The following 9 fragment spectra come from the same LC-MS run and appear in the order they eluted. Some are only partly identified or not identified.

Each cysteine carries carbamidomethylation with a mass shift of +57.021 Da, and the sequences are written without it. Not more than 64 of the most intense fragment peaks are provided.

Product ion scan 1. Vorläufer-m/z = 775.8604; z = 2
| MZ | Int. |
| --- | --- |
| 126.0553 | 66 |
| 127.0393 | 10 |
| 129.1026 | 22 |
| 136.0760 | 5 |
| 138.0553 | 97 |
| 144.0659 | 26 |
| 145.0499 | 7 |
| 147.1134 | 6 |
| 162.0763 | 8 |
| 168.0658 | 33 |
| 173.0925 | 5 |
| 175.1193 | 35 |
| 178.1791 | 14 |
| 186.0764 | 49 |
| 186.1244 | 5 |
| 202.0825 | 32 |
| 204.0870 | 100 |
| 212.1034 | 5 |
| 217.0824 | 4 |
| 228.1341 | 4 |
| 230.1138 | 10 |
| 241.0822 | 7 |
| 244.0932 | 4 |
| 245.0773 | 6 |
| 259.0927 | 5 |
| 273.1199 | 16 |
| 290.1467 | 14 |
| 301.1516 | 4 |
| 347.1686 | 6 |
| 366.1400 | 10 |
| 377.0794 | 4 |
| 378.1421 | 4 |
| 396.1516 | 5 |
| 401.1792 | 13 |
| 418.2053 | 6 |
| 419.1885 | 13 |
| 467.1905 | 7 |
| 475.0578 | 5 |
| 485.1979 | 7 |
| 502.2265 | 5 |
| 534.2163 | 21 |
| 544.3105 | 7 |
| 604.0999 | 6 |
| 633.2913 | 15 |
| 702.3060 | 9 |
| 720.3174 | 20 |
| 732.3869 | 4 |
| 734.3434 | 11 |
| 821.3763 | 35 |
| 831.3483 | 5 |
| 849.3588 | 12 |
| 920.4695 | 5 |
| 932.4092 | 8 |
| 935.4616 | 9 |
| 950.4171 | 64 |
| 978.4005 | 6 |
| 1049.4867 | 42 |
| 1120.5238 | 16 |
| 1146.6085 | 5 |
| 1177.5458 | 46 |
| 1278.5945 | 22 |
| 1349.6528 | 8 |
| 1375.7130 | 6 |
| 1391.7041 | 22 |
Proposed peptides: {"SNATGAVESTSQAGDR": 0.99}
Theoretical neutral mass: 1549.6968 Da
Peak labels:
y(1)	175.1193
y(2)	290.1467
y(3)	347.1686
y(4)	418.2053
y(6)	633.2913
y(7)	734.3434
y(8)	821.3763
y(9)	950.4171
y(10)	1049.4867
y(11)	1120.5238
y(12)	1177.5458
y(13)	1278.5945
b(2)	202.0825
b(3)	273.1199
b(6)	502.2265
y(4)-NH3	401.1792
y(9)-H2O	932.4092
b(6)-NH3	485.1979
ATG-H2O internal	212.1034
GAV internal	228.1341
ATG internal	230.1138
AGD internal	244.0932
ATGA internal	301.1516

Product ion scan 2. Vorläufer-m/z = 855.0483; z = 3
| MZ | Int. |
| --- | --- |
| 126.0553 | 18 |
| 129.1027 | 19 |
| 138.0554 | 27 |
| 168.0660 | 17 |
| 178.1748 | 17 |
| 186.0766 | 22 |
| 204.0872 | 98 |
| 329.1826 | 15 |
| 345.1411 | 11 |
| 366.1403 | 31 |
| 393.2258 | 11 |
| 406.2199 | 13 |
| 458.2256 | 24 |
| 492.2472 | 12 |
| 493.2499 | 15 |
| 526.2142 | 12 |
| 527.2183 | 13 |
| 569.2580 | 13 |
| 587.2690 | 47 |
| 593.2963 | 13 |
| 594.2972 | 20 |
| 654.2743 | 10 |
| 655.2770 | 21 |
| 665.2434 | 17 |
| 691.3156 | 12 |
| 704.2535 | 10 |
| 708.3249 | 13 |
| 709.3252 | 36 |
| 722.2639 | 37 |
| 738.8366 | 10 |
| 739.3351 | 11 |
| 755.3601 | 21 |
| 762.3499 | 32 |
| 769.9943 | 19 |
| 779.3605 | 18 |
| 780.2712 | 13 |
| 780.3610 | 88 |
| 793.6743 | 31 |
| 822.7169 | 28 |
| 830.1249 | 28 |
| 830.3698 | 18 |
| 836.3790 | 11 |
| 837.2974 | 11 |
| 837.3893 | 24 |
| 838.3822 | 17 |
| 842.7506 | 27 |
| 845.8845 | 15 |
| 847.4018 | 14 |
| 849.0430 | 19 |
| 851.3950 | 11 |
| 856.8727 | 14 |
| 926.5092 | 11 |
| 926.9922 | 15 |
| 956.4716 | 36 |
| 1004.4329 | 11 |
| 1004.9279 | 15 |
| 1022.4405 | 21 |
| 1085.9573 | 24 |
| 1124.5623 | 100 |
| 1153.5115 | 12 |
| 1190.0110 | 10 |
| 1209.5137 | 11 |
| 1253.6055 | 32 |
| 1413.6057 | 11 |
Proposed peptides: {"AIAHYEQ(deam)SADYYKGEESNSSANK": 0.80, "none of these": 0.20}
Peak labels:
y(8)	836.3790
y(10)	1022.4405
y(13)²⁺	738.8366
y(18)²⁺	1004.4329
y(19)²⁺	1085.9573
y(20)³⁺	769.9943
y(21)²⁺	1190.0110
y(21)³⁺	793.6743
b(4)	393.2258
b(12)	1413.6057
y(1)-H2O	129.1027
b(13)-H2O²⁺	762.3499
precursor-H2O³⁺	849.0430
y(13)²⁺ M+1	739.3351
y(18)²⁺ M+1	1004.9279

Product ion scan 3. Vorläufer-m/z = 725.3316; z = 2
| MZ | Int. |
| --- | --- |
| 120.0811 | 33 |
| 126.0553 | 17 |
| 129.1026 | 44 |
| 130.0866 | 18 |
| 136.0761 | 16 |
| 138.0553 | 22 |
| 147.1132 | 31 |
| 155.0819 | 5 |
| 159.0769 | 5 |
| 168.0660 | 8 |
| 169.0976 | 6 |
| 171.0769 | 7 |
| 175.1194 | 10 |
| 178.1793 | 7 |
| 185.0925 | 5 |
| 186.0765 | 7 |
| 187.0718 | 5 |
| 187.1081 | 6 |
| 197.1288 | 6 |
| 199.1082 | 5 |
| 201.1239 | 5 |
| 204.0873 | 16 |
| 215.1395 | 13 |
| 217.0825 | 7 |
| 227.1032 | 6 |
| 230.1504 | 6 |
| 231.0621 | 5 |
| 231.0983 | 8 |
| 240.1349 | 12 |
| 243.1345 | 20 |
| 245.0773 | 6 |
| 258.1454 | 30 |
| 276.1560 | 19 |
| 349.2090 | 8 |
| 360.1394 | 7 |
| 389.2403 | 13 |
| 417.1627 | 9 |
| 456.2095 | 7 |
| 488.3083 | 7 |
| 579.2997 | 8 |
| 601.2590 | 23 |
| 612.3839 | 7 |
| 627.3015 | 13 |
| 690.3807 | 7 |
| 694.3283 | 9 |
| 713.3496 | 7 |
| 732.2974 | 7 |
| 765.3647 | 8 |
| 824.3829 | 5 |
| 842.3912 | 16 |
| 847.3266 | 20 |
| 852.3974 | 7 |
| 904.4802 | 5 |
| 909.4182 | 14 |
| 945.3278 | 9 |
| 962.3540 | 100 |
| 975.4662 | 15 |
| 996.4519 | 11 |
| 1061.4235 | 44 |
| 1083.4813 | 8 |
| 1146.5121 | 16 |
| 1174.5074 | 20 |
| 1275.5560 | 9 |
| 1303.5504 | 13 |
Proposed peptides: {"RAEEDMDDVLEK": 0.99}
Theoretical neutral mass: 1448.6453 Da
Peak labels:
y(1)	147.1132
y(2)	276.1560
y(3)	389.2403
y(4)	488.3083
b(5)	601.2590
b(6)	732.2974
b(7)	847.3266
b(8)	962.3540
b(9)	1061.4235
b(10)	1174.5074
b(11)	1303.5504
y(1)-H2O	129.1026
y(1)-NH3	130.0866
y(2)-H2O	258.1454
b(8)-NH3	945.3278
a(10)	1146.5121
a(11)	1275.5560
LE-CO internal	215.1395
ED-CO internal	217.0825
DD internal	231.0621
LE internal	243.1345
ED internal	245.0773

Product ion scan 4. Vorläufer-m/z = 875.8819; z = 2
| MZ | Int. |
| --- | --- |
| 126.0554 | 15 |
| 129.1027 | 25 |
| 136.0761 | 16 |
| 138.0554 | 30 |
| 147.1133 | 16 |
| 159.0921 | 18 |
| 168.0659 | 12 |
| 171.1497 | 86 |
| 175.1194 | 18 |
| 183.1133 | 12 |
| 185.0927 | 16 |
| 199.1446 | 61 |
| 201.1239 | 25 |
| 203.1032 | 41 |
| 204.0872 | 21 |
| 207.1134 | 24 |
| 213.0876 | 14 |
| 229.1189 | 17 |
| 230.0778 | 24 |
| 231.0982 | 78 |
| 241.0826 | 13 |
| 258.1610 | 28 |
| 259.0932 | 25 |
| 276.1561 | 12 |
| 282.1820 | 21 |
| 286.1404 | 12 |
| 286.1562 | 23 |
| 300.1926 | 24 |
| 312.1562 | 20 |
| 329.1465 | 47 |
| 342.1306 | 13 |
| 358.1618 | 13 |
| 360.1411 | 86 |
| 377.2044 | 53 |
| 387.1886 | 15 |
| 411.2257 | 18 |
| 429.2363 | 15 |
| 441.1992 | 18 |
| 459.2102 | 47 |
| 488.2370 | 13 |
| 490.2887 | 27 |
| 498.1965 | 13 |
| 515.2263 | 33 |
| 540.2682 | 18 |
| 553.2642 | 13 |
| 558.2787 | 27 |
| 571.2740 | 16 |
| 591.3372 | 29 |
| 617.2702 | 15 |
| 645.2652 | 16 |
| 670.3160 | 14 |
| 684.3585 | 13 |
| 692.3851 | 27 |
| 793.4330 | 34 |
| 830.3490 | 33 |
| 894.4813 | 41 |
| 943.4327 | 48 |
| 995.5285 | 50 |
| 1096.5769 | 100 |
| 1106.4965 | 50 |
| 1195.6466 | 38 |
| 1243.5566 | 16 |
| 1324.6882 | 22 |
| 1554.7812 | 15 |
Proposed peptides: {"SFGSEHYLCSASSYR": 0.75, "SFGSEHYLCASSSYR": 0.15}
The fragments do not clearly separate these candidates.
Peak labels, assuming the first:
y(1)	175.1194
y(6)	670.3160
y(7)	830.3490
y(8)	943.4327
y(9)	1106.4965
y(10)	1243.5566
b(6)	645.2652
a(2)	207.1134
a(6)	617.2702
imm Y	136.0761

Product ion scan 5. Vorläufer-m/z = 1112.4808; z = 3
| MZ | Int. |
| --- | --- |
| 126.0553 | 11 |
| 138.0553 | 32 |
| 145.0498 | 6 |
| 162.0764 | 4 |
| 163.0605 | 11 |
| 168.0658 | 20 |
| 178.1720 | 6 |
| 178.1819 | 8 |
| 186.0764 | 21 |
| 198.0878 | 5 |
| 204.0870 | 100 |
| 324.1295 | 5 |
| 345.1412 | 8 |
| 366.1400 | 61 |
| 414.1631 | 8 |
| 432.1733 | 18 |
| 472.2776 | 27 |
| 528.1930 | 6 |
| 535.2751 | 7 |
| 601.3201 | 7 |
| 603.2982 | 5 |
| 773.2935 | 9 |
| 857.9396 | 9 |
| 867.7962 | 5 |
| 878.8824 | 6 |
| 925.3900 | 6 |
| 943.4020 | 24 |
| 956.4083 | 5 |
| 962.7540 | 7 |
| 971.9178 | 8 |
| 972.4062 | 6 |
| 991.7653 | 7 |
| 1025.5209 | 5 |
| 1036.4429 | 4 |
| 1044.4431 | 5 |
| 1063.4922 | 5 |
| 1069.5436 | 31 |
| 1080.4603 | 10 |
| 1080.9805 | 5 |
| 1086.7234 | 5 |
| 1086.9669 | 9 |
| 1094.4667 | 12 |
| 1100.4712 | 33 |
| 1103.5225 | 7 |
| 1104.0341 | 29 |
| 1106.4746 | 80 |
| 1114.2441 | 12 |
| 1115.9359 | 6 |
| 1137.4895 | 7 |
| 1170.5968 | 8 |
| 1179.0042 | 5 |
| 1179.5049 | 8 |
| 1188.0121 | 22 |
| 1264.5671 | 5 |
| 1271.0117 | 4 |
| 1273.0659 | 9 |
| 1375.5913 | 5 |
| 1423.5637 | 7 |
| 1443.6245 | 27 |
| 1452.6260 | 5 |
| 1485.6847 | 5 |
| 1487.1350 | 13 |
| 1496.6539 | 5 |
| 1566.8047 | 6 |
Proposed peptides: {"GSAESPDEGITTTEGEGECEQ(deam)TPEELEPVEK": 0.70, "GSAESPDEGITTTEGEGECEQTPEELEPVEK isolated at M+1": 0.10, "none of these": 0.20}
A deamidated peptide is hard to tell from a heavier isotope of the unmodified one.
Peak labels, assuming the first:
y(4)	472.2776
y(5)	601.3201
y(9)	1069.5436
y(9)²⁺	535.2751
y(10)	1170.5968
y(26)²⁺	1452.6260
b(4)	345.1412
b(5)	432.1733
b(8)	773.2935
b(10)	943.4020
b(11)	1044.4431
b(14)	1375.5913
y(15)-H2O²⁺	878.8824
y(17)-H2O²⁺	971.9178
y(17)-NH3²⁺	972.4062
y(18)-H2O²⁺	1036.4429
y(19)-H2O²⁺	1086.9669
y(20)-H2O²⁺	1137.4895
y(21)-H2O²⁺	1188.0121
y(23)-H2O²⁺	1273.0659
y(26)-H2O²⁺	1443.6245
y(27)-H2O²⁺	1487.1350
b(3)-H2O	198.0878
b(5)-H2O	414.1631
b(10)-H2O	925.3900
precursor-H2O³⁺	1106.4746

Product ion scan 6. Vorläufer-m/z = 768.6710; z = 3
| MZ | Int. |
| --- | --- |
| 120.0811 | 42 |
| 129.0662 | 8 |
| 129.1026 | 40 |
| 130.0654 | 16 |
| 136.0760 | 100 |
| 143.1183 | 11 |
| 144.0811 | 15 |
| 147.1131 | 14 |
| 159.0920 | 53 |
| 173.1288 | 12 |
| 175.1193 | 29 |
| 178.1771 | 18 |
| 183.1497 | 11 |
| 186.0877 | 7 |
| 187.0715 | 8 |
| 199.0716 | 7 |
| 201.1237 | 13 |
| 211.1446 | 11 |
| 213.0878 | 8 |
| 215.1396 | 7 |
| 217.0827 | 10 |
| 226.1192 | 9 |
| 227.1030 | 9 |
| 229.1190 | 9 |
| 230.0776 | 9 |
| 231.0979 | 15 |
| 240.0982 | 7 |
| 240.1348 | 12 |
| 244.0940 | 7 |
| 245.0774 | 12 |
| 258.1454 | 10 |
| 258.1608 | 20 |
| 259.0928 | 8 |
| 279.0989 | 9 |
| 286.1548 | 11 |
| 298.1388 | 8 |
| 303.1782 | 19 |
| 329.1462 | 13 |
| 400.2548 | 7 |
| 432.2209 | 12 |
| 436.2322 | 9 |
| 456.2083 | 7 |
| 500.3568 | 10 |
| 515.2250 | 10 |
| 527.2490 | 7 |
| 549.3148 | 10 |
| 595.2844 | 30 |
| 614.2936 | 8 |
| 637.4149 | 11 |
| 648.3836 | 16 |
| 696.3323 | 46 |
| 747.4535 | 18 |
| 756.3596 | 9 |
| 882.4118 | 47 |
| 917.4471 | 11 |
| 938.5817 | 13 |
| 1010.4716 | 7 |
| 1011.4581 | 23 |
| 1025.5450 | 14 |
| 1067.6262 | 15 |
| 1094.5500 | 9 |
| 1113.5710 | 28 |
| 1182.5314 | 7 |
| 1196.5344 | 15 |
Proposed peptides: {"WVNDVEDSYGQQ(deam)WTYEQR": 0.60, "WVNDVEDSYGQ(deam)QWTYEQR": 0.40}
These differ only in where the modification sits.
Peak labels, assuming the first:
y(1)	175.1193
y(2)	303.1782
y(3)	432.2209
y(4)	595.2844
y(5)	696.3323
y(6)	882.4118
y(7)	1011.4581
y(9)	1196.5344
b(2)	286.1548
b(4)	515.2250
b(5)	614.2936
a(2)	258.1608
GQ internal	186.0877
VE-CO internal	201.1237
ED-CO internal	217.0827
VE internal	229.1190
ND internal	230.0776
ED internal	245.0774
VND internal	329.1462
imm Y	136.0760
imm W	159.0920

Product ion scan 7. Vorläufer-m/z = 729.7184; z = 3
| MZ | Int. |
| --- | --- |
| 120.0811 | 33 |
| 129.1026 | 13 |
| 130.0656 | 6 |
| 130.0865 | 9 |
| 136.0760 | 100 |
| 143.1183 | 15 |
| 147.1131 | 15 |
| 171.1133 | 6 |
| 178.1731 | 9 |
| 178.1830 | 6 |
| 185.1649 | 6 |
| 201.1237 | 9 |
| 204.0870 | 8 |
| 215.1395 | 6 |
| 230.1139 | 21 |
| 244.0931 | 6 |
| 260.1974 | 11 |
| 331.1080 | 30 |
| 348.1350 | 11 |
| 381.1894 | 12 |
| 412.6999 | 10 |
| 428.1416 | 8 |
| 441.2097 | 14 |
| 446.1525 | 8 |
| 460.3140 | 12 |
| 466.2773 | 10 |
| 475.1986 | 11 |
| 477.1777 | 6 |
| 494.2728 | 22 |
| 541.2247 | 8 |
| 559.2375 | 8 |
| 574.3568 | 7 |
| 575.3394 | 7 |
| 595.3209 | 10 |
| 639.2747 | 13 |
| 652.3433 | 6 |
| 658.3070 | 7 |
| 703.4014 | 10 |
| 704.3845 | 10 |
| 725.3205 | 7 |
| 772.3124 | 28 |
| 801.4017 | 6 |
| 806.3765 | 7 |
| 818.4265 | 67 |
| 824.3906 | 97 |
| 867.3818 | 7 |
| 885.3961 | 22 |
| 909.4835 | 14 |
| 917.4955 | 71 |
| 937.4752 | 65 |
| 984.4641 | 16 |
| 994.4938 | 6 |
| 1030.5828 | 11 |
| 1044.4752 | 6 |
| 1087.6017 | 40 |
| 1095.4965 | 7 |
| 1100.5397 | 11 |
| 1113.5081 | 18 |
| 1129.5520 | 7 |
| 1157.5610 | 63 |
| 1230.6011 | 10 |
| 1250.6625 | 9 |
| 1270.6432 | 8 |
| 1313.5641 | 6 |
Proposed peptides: {"VGSHITGGDIYGIVNEN(deam)SLIK": 0.80, "VGSHITGGDIYGIVN(deam)ENSLIK": 0.20}
These differ only in where the modification sits.
Peak labels, assuming the first:
y(1)	147.1131
y(2)	260.1974
y(4)	460.3140
y(5)	575.3394
y(6)	704.3845
y(7)	818.4265
y(8)	917.4955
y(9)	1030.5828
y(10)	1087.6017
y(11)	1250.6625
b(4)	381.1894
b(5)	494.2728
b(6)	595.3209
b(7)	652.3433
b(9)	824.3906
b(9)²⁺	412.6999
b(10)	937.4752
b(11)	1100.5397
b(12)	1157.5610
b(13)	1270.6432
y(1)-NH3	130.0865
y(7)-NH3	801.4017
b(9)-H2O	806.3765
a(2)	129.1026
a(5)	466.2773
a(10)	909.4835
GI-CO internal	143.1183
GI internal	171.1133
SL internal	201.1237
IT internal	215.1395
NE internal	244.0931
NEN(deam)S internal	446.1525
imm Y	136.0760

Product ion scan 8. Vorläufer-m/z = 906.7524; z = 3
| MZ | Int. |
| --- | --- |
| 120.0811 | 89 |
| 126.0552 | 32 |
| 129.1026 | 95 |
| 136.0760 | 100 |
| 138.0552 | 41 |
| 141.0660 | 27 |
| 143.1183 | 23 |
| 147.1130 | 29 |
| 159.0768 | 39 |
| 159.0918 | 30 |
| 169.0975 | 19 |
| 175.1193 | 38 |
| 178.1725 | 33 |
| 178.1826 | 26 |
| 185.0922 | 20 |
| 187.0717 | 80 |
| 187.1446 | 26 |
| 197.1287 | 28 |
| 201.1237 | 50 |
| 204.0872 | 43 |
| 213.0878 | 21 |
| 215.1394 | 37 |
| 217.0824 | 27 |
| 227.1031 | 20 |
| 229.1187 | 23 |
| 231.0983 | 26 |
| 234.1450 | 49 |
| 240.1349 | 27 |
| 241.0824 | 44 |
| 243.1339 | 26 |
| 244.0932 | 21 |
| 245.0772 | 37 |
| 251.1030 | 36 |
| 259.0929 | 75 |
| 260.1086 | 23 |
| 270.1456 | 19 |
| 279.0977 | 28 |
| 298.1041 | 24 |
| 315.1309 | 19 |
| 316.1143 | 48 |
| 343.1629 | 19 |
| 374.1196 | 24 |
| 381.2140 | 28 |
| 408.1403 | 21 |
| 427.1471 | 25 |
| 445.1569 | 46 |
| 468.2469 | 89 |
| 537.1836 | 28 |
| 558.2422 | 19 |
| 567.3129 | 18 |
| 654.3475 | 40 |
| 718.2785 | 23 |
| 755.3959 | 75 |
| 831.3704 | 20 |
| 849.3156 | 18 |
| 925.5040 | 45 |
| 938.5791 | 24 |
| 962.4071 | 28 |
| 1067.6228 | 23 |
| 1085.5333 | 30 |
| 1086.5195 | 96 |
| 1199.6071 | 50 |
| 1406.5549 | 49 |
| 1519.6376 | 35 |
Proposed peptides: {"ADQ(deam)ELMTYSHDNIICGITSVSFSK isolated at M+1": 0.85, "none of these": 0.15}
Theoretical neutral mass: 2716.2360 Da
Peak labels:
y(1)	147.1130
y(2)	234.1450
y(3)	381.2140
y(4)	468.2469
y(5)	567.3129
y(6)	654.3475
y(7)	755.3959
y(9)	925.5040
y(10)	1085.5333
b(2)	187.0717
b(3)	316.1143
b(4)	445.1569
b(5)	558.2422
b(12)	1406.5549
b(13)	1519.6376
y(1)-H2O	129.1026
b(3)-H2O	298.1041
b(4)-H2O	427.1471
a(2)	159.0768
IT-CO internal	187.1446
IT-H2O internal	197.1287
IT internal	215.1394
DQ(deam)-CO internal	217.0824
Q(deam)E-CO internal	231.0983
Q(deam)E-H2O internal	241.0824
EL internal	243.1339
DQ(deam) internal	245.0772
YS internal	251.1030
Q(deam)E internal	259.0929
DNI internal	343.1629
DQ(deam)E internal	374.1196
imm F	120.0811
imm Y	136.0760

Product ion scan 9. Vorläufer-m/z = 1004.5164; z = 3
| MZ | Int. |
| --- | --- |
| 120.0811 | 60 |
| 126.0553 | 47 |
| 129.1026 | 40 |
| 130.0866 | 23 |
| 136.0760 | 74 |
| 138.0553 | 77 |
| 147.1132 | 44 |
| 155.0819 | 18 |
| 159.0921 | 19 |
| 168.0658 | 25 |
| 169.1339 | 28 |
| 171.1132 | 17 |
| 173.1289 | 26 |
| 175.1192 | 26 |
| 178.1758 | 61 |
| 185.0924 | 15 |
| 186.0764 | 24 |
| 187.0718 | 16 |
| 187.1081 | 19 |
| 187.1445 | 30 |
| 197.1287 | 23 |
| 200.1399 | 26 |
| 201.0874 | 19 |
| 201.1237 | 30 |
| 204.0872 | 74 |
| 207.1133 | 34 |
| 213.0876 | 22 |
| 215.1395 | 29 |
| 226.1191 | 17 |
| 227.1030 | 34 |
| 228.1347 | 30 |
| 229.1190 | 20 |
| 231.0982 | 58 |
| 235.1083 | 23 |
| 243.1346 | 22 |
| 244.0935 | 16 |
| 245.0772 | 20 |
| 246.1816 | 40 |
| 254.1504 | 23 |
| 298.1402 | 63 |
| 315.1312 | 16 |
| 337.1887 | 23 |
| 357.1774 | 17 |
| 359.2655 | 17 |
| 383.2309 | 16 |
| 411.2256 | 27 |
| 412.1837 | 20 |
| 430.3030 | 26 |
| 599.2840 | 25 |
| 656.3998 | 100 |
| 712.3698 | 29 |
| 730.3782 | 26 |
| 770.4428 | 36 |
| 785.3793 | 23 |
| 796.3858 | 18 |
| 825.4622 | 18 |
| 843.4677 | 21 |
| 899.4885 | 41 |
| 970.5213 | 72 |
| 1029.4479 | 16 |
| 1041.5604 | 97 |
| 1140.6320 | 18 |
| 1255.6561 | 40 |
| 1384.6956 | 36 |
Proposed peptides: {"SFQ(deam)GPVLIGSAQ(deam)GGVNIEDVAAENPEAIVK": 0.55, "SFQ(deam)GPVLIGSAQGGVN(deam)IEDVAAENPEAIVK": 0.25, "SFQ(deam)GPVLIGSAQGGVNIEDVAAENPEAIVK isolated at M+1": 0.15}
Peak labels, assuming the first:
y(1)	147.1132
y(2)	246.1816
y(3)	359.2655
y(4)	430.3030
y(6)	656.3998
y(7)	770.4428
y(8)	899.4885
y(9)	970.5213
y(10)	1041.5604
y(11)	1140.6320
y(12)	1255.6561
y(13)	1384.6956
b(2)	235.1083
b(7)	730.3782
b(8)	843.4677
y(1)-H2O	129.1026
y(1)-NH3	130.0866
b(6)-H2O	599.2840
b(7)-H2O	712.3698
a(2)	207.1133
Q(deam)GG internal	244.0935
GPV internal	254.1504
PEA internal	298.1402
AEN internal	315.1312
NIE internal	357.1774
PEAI internal	411.2256
AENP internal	412.1837
imm F	120.0811

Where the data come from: Experimental condition: organism: Mus musculus; material: brain; treatment: sialidase. enzyme=trypsin. The measurements used Orbitrap Fusion Lumos as the mass spectrometer and HCD for fragmentation.